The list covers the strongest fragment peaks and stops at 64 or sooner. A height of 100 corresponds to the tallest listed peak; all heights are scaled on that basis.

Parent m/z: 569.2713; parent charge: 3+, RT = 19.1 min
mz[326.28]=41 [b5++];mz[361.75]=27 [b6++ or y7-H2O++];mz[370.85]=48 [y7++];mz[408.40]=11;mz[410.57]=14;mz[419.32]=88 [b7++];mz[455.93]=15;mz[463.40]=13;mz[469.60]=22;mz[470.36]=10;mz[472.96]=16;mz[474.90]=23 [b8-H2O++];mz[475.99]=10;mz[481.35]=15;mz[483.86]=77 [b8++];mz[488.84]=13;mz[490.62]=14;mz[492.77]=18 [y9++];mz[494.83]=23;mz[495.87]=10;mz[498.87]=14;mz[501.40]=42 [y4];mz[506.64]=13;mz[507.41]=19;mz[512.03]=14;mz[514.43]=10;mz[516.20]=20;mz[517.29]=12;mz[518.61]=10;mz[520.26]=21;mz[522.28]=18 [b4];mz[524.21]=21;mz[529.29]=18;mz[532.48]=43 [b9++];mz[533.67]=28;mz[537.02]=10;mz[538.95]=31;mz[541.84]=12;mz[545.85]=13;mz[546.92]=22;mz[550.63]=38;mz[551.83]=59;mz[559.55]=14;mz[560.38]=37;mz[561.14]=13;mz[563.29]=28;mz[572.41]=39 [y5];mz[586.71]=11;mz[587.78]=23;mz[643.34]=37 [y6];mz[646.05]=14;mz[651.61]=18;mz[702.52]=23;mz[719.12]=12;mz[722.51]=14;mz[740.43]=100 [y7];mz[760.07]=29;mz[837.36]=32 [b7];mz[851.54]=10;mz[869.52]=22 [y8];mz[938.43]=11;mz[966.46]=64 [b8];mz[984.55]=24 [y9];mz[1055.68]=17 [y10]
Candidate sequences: {"(+57.02)-RGHNEADEPAATQPR": "35%", "RGH(+57.02)NEADEPAATQPR": "35%"}
Positional isomers that this scan does not fully resolve.
Measured neutral mass: 1704.792 Da

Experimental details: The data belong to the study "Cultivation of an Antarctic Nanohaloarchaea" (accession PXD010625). The protein sample was treated with trypsin for digestion. The experiment used Orbitrap Fusion Lumos as its mass spectrometer. Low-resolution MS/MS; allow 0.5 m/z on fragment masses.